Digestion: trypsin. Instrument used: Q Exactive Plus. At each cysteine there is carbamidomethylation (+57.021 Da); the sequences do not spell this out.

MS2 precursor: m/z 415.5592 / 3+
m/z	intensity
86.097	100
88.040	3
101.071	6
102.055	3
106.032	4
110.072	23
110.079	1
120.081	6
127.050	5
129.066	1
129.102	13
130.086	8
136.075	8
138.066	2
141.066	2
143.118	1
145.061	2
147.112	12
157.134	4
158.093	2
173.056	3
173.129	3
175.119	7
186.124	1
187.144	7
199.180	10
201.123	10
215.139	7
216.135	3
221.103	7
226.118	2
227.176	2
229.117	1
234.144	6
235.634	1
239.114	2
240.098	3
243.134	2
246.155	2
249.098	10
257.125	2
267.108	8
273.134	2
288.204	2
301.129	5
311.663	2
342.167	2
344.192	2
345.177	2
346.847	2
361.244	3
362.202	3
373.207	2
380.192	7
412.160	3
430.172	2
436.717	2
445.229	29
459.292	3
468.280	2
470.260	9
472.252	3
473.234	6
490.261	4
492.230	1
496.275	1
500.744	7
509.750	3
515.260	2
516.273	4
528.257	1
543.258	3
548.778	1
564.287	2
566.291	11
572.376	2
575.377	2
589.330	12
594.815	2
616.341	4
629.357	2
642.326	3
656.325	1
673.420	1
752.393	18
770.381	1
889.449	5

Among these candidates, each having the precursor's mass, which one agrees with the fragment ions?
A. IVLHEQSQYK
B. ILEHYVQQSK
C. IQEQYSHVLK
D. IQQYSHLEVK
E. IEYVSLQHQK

Final answer: B, ILEHYVQQSK. The counts of b and y ions that match are 2 for A, 11 for B, 2 for C, 2 for D and 3 for E.

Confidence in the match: confident
Identified fragments: y1 = 147.112, y2 = 234.144, y3 = 362.202, y4 = 490.261, y5 = 589.330, y6 = 752.393, y7 = 889.449, y7^2 = 445.229, y8^2 = 509.750, y9^2 = 566.291, b2 = 227.176, y1-18 = 129.102, y1-17 = 130.086, y2-18 = 216.135, y3-18 = 344.192, y3-17 = 345.177, y4-18 = 472.252, y4-17 = 473.234, y7-17^2 = 436.717, y8-18^2 = 500.744, a2 = 199.180, int(LE-28) = 215.139, int(EH-28) = 239.114, int(LE) = 243.134, int(EH-18) = 249.098, int(QQ) = 257.125, int(EH) = 267.108, int(HY-28) = 273.134, int(HY) = 301.129, int(LEH) = 380.192, int(EHY-18) = 412.160, int(EHY) = 430.172, int(HYVQ) = 528.257, int(LEHY) = 543.258, imm. L/I = 86.097, imm. Q = 101.071, imm. E = 102.055, imm. H = 110.072, imm. Y = 136.075